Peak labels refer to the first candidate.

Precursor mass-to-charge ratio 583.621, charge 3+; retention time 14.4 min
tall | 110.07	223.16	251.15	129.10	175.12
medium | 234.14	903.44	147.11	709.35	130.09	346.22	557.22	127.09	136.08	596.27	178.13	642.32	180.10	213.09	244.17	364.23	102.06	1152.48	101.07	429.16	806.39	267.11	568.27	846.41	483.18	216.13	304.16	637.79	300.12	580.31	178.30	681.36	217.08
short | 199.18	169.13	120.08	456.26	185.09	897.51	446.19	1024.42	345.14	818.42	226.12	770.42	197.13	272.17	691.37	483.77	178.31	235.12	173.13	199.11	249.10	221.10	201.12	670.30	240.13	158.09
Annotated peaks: {"147.11": "y(1)", "234.14": "y(2)", "691.37": "y(6)", "806.39": "y(7)", "903.44": "y(8)", "251.15": "b(2)", "364.23": "b(3)", "580.31": "b(5)", "709.35": "b(6)", "846.41": "b(7)", "637.79": "b(11)^2+", "129.10": "y(1)-18", "130.09": "y(1)-17", "216.13": "y(2)-18", "346.22": "b(3)-18", "223.16": "a(2)", "681.36": "a(6)", "818.42": "a(7)", "173.13": "int(IS-28)", "185.09": "int(PD-28)", "201.12": "int(IS)", "213.09": "int(PD)", "217.08": "int(SE)", "235.12": "int(HP)", "249.10": "int(EH-18)", "267.11": "int(EH)", "300.12": "int(PDS)", "345.14": "int(SEQ)", "429.16": "int(PDSE)", "483.18": "int(SEEH)", "557.22": "int(PDSEQ)", "670.30": "int(PDSEQI)", "101.07": "immonium Q", "102.06": "immonium E", "110.07": "immonium H"}
Top candidate: HLISEEHPDSEQISK, probability 99%
Calculated mass: 1747.8377 Da
Share of listed intensity explained: 71%
Bonds covered: 10 of 14
Organism: Scylla paramamosain

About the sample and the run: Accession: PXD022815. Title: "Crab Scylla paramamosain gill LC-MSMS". The sample was obtained from Scylla paramamosain. The proteins had been digested by trypsin. The peptide ions were fragmented by HCD; the mass spectrometer was Orbitrap Fusion Lumos.